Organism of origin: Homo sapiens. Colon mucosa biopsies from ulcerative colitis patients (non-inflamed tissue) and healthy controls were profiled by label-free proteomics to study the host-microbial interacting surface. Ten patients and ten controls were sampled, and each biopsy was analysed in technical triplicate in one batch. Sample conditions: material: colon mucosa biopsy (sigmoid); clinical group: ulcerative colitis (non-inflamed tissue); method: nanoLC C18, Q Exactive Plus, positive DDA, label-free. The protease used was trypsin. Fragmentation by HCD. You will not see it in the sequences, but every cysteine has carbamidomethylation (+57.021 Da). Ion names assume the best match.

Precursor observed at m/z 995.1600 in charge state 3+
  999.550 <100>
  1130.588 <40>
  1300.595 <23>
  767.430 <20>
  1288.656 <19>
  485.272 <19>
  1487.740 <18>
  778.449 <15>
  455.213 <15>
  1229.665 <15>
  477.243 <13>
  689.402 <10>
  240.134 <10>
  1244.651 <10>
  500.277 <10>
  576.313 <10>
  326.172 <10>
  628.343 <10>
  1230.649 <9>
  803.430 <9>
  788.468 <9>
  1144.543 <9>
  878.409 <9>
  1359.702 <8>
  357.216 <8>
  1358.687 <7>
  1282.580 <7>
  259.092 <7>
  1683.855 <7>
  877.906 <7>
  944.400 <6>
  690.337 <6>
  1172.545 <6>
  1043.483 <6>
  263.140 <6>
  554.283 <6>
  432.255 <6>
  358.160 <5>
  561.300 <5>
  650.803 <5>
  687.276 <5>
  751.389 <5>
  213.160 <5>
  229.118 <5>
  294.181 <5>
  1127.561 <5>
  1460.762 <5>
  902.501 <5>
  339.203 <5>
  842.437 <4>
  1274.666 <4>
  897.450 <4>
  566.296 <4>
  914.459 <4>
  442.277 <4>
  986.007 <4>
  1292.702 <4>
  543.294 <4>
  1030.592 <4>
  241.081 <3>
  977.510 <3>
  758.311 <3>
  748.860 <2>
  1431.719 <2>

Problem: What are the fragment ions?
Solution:
y3: 432.255
y4: 561.300
y5: 690.337
y6: 803.430
y7: 902.501
y8: 999.550
y8++: 500.277
y9: 1130.588
y10: 1229.665
y11: 1358.687
y12: 1487.740
y14: 1683.855
y14++: 842.437
b3: 357.216
b4: 543.294
b6: 751.389
b7: 914.459
b8: 1043.483
b9: 1172.545
b10: 1300.595
b10++: 650.803
b12++: 748.860
b14++: 877.906
y15-H2O++: 897.450
b2-H2O: 240.134
b3-H2O: 339.203
b4-H2O++: 263.140
b10-H2O: 1282.580
a9: 1144.543
internal VL: 213.160
internal VE: 229.118
internal EE-H2O: 241.081
internal EE: 259.092
internal PVE: 326.172
internal VEE: 358.160
internal PVEE: 455.213
internal PVEEV: 554.283
b14++ 13C: 878.409
y11 13C: 1359.702

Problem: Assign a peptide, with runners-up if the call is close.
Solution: EKVWAHYEEQPVEEVMPVLEEKER (99%)